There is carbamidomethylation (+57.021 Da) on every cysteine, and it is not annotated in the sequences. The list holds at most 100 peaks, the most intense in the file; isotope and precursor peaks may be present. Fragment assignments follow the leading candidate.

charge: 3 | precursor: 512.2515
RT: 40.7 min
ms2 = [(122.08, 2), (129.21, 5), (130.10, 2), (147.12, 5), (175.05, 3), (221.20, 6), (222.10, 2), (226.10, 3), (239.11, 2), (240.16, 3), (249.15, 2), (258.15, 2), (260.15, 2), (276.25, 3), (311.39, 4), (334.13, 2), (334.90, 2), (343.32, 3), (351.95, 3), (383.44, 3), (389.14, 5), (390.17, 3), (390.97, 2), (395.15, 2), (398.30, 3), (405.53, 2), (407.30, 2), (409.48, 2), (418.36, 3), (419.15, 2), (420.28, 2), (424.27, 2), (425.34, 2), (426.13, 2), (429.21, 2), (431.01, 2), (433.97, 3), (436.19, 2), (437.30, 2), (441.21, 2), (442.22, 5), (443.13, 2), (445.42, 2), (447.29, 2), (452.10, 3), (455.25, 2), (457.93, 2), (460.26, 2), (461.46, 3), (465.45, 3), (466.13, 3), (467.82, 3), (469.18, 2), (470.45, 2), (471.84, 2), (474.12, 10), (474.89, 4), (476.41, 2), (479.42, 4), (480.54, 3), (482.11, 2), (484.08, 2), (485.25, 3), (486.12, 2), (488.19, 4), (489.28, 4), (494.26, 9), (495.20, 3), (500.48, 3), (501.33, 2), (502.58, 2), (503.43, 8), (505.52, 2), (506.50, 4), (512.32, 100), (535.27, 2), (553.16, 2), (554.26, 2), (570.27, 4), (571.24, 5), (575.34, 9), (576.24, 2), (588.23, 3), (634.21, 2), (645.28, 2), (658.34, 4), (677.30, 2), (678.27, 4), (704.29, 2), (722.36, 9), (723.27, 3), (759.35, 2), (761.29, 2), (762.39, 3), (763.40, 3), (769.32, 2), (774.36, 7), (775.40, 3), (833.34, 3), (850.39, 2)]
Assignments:
y8^2: 474.12
y5: 575.34
y6: 722.36
y3: 389.14
y1: 147.12
p-18^3: 506.50
y4: 488.19
y2: 276.25
b5: 588.23
b6^2: 343.32
y6 isotope: 723.27
b4-18: 441.21
y5 isotope: 576.24
b7^2: 407.30
y7: 850.39
b2-18: 239.11
Match: QKSDEPQM[+15.9949]SVLEK
Estimated confidence: confident, 99%
Elemental formula: C63H107N17O25S
Calculated mass: 1533.7345 Da
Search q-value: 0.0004
Protein: Germ cell nuclear acidic protein (Gcna, A0A1D9BZF0)
Taxon: Mus musculus

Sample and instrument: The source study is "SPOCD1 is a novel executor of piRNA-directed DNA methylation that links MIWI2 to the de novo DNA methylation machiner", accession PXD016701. The sample was sourced from Mus musculus. Sample conditions: material: foetal testis; time: embryonic day 16.5; genotype: wild type; treatment: benzonase; extract: anti-HA immunoprecipitation. Peptides were generated by digestion with trypsin. Mass spectrometer: Orbitrap Fusion Lumos. Fragmentation method: HCD. Fragment m/z values are accurate only to about 0.5.